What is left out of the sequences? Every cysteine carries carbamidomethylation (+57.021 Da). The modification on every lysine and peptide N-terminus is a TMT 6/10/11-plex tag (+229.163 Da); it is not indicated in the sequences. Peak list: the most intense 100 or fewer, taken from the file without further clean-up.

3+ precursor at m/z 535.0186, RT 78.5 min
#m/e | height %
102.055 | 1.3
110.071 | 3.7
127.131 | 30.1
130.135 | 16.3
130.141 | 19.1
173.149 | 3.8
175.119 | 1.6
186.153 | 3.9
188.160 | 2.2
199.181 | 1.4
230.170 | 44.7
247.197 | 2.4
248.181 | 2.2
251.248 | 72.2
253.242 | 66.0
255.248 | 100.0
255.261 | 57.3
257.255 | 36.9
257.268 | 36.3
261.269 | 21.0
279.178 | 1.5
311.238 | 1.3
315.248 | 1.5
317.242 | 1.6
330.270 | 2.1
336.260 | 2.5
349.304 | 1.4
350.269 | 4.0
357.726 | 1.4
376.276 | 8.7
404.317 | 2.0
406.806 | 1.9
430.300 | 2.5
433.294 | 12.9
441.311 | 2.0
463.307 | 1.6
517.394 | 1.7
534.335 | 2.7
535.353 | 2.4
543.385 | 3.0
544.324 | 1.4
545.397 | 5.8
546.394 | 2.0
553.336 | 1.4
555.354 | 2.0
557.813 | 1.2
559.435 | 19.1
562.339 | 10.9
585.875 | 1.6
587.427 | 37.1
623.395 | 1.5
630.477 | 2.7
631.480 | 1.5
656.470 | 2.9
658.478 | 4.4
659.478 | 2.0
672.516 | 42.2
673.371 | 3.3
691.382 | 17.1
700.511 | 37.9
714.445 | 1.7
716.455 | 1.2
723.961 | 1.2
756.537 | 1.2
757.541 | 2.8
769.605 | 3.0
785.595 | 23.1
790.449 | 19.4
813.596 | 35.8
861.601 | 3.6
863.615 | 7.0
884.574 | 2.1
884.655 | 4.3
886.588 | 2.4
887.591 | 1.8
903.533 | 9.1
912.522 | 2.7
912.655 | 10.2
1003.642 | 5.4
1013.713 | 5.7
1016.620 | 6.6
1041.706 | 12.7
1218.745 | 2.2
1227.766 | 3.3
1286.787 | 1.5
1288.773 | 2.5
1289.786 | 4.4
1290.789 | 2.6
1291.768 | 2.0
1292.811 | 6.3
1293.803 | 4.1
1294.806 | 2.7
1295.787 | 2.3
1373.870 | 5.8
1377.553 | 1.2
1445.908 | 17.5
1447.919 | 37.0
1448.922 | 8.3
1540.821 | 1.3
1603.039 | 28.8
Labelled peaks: 376.28 [y1] | 433.29 [y2] | 562.34 [y3] | 691.38 [y4] | 790.45 [y5] | 903.53 [y6] | 1016.62 [y7] | 587.43 [b1] | 700.51 [b2] | 813.60 [b3] | 912.66 [b4] | 1041.71 [b5] | 585.88 [b6^2] | 1227.77 [b7] | 544.32 [y3-H2O] | 673.37 [y4-H2O] | 559.44 [a1] | 672.52 [a2] | 785.60 [a3] | 1013.71 [a5] | 1603.04 [p] | 102.06 [immonium E] | 230.17 [cleaved tag] | 127.13 [reporter] | 130.14 [reporter] | 130.14 [reporter]
Peptide candidates:
1) KIIVEEGK: 99%
Elemental formula: C65[13C]12H134N13[15N]3O19
Share of listed intensity explained: 43%
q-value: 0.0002
Protein: Cofilin 2 (muscle) (A0A3Q2CLJ7)
Species: Cyprinodon variegatus
Observed mass: 1602.034 Da
Residues whose order the peaks leave open: none

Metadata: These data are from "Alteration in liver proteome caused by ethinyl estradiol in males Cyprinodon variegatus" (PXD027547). Sampled organism(s): Cyprinodon variegatus. Recorded for this sample: run type: fraction series; material: liver; sex: male; TMT mix: 5 ethinyl estradiol 100 ng/L pools and 5 solvent control (DMSO) pools; time: 7 days exposure. The proteins had been digested by trypsin. Instrument: LTQ Orbitrap Elite.